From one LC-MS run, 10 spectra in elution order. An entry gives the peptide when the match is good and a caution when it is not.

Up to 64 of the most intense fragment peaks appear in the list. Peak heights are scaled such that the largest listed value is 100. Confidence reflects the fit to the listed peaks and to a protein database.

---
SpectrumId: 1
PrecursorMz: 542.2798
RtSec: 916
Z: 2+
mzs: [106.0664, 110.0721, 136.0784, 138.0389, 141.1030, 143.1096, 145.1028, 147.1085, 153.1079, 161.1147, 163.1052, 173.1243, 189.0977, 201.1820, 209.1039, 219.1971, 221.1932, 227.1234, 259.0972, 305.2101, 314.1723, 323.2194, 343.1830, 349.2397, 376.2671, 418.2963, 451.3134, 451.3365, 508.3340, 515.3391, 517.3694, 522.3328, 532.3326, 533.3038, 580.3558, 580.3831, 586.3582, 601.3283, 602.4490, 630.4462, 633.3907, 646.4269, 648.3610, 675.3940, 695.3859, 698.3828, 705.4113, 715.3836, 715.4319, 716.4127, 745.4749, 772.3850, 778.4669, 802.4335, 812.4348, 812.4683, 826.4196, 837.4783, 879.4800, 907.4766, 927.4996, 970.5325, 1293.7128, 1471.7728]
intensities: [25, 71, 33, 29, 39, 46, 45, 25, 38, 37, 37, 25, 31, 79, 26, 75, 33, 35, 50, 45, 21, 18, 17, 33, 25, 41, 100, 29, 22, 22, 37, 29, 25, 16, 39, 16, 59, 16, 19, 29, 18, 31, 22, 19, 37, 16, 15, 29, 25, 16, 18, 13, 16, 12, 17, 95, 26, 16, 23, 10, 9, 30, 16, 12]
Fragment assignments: -
Peptide candidates: no reliable match

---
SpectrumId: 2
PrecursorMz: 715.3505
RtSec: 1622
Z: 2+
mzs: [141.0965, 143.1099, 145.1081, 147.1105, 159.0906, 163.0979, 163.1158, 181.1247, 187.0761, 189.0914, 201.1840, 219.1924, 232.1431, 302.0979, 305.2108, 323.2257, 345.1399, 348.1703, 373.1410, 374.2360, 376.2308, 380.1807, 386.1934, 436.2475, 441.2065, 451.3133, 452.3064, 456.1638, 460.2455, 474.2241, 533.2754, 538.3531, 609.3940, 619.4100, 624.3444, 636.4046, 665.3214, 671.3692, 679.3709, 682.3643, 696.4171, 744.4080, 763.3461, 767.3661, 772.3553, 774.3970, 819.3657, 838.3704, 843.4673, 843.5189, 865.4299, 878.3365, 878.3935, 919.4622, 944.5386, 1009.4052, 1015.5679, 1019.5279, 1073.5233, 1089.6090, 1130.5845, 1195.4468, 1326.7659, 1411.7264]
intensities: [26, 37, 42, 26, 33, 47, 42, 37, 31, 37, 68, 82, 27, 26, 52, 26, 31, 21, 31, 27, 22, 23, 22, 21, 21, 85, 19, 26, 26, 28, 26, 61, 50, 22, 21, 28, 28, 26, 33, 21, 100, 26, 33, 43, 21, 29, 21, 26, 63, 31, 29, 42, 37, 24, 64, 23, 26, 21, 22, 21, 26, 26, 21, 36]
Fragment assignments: -
Peptide candidates: unassigned

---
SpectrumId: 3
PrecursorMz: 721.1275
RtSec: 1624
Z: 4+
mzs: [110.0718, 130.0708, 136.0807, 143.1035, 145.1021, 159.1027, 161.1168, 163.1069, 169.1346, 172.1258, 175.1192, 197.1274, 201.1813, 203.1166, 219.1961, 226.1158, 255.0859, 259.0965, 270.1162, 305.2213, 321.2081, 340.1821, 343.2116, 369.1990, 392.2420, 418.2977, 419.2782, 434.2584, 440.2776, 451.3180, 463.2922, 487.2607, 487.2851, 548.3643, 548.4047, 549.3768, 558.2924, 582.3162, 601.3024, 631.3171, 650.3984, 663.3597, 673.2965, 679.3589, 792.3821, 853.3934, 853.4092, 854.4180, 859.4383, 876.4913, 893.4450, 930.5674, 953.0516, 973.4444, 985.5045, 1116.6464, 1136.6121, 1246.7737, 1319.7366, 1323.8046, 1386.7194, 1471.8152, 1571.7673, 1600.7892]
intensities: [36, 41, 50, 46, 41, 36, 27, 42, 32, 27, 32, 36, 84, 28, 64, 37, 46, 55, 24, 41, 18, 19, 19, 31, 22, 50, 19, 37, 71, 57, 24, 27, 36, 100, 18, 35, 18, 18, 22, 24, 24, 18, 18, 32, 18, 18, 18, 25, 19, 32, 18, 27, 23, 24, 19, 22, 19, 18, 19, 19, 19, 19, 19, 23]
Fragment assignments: -
Peptide candidates: unassigned

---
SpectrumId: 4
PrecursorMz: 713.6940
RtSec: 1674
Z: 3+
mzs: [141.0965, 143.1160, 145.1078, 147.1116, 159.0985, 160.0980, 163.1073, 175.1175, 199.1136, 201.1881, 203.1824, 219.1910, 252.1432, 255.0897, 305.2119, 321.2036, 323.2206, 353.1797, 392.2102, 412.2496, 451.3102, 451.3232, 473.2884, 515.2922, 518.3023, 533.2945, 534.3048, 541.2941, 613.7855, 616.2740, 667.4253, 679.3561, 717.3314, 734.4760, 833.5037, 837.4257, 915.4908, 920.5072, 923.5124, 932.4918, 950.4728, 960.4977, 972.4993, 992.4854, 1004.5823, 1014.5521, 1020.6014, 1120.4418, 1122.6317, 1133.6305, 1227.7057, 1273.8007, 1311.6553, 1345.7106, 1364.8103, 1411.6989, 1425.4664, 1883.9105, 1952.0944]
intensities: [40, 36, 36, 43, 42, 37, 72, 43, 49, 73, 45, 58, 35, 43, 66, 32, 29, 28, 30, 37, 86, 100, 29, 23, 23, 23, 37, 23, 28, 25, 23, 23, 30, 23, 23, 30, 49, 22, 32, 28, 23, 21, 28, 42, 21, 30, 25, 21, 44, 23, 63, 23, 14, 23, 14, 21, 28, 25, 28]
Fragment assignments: -
Peptide candidates: not identified

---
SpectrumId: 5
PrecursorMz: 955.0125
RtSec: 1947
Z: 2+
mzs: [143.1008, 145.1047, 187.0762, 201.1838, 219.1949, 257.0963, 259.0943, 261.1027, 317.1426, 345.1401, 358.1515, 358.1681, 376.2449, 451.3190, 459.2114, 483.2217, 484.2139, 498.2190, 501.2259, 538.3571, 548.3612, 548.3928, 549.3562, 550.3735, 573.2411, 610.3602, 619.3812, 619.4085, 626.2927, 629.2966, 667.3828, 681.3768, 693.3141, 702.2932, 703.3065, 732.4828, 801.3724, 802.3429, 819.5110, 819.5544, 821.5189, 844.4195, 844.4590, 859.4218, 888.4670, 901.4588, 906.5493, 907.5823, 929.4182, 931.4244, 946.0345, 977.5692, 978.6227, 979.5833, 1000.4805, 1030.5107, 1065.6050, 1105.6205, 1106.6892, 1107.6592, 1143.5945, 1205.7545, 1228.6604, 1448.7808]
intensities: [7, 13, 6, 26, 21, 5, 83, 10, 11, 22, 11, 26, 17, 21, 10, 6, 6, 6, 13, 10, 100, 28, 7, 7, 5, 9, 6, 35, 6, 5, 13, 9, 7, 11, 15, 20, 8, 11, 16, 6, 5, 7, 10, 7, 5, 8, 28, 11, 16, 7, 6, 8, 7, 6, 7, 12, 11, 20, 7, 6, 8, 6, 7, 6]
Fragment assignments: y1 +K(+304.21) (451.3190), y2 +S (538.3571), y3 +E (667.3828), y7 (1065.6050), y8 +Y (1228.6604), b1 +(+304.21)-A (376.2449), b3 +FS (610.3602), b4 +A (681.3768), b5 +Y (844.4590), b6 +G (901.4588), b7 +E (1030.5107), b8 +I (1143.5945), p-H2O^2+ (946.0345)
Peptide candidates: {"(+304.21)-AFSAYGEIVESK(+304.21)": "95%"}

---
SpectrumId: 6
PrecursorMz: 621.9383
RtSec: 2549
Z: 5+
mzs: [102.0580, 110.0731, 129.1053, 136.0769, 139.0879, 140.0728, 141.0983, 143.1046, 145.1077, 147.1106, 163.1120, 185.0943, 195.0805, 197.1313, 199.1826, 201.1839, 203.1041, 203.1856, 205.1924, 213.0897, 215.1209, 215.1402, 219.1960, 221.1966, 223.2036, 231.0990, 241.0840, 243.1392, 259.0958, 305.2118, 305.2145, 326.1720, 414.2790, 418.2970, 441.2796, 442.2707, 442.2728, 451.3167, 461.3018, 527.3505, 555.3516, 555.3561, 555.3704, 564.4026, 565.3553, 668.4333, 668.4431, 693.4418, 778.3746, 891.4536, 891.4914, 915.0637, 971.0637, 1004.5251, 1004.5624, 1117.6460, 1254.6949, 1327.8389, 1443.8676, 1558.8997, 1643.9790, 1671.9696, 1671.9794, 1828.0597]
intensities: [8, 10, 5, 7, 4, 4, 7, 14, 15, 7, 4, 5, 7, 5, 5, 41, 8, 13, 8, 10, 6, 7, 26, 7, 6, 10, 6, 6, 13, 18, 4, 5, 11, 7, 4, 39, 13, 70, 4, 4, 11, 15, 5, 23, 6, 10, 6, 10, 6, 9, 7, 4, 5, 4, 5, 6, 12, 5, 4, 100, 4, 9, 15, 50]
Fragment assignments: -
Peptide candidates: no confident match

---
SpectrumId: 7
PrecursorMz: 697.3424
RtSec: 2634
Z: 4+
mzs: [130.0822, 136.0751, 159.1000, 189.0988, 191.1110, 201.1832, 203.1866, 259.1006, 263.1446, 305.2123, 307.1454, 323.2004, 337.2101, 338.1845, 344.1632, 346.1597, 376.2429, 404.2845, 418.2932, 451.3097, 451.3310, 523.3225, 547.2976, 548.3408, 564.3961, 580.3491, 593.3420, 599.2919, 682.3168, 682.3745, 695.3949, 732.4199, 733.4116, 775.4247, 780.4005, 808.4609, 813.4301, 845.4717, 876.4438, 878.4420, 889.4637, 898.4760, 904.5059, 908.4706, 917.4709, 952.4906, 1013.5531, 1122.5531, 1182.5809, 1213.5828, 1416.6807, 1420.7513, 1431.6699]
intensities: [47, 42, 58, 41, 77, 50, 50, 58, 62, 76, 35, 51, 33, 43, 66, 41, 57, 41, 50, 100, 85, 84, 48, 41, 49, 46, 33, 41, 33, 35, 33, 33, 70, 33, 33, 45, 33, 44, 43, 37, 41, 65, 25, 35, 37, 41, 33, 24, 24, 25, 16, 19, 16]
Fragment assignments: -
Peptide candidates: no peptide assigned

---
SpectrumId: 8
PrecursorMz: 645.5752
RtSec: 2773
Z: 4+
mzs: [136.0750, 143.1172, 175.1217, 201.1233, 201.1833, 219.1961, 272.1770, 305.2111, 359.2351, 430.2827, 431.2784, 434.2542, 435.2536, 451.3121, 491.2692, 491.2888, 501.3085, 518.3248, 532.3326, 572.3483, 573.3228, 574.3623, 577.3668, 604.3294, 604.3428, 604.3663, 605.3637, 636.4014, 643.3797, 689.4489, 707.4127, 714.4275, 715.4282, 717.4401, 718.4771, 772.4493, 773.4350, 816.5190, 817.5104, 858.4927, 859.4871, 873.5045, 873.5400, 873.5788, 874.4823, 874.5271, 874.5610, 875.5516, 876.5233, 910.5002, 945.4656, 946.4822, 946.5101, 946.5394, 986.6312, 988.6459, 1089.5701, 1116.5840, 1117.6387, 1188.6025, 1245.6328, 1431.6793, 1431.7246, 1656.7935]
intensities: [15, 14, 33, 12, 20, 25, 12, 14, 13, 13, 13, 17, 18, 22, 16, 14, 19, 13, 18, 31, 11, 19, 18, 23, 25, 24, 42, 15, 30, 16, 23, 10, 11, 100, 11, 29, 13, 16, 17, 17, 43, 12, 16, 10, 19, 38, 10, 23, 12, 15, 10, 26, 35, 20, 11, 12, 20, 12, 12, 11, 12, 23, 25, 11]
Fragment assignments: -
Peptide candidates: not identified

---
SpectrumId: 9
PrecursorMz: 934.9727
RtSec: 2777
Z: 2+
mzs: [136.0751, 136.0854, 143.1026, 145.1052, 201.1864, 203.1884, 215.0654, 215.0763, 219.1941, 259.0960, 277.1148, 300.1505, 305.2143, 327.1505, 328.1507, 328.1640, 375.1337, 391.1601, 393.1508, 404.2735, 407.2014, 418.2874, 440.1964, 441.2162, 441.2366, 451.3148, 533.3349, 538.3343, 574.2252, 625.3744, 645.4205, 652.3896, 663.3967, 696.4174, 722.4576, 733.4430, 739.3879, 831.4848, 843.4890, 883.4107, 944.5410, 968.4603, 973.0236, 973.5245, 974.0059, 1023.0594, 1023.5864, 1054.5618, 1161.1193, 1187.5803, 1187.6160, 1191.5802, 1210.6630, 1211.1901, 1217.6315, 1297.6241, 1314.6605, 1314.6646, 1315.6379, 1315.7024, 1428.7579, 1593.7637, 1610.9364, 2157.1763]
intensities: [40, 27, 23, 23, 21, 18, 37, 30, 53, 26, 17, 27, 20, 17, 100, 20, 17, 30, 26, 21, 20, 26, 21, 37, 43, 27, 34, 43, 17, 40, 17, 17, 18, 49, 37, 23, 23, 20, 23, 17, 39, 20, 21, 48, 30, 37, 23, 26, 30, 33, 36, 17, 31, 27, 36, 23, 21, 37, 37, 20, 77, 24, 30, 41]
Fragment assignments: -
Peptide candidates: no peptide assigned

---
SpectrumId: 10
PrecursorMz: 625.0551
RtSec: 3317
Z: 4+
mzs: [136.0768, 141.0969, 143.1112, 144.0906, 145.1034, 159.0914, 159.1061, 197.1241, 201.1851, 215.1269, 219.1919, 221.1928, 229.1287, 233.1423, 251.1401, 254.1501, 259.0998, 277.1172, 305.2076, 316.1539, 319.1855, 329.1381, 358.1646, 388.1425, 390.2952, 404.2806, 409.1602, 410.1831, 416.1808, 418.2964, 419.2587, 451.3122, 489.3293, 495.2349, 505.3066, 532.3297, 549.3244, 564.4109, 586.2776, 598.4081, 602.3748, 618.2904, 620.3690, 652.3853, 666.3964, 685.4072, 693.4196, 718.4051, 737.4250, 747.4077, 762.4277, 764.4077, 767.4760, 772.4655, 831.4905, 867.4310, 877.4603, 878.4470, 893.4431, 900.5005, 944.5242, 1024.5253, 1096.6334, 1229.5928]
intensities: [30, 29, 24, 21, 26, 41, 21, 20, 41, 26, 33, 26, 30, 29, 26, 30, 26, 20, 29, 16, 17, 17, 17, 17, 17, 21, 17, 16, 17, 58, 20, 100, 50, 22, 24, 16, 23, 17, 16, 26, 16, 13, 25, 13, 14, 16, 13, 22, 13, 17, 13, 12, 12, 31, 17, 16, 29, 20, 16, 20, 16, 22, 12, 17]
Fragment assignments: -
Peptide candidates: no confident match

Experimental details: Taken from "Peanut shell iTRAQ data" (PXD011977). The sample was sourced from Arachis hypogaea. The sample: run type: fraction series; material: shell; extract: high-pH reversed-phase peptide fraction; itraq channels: mixed treatment conditions. The proteins were cleaved with trypsin. Spectra from TripleTOF 5600.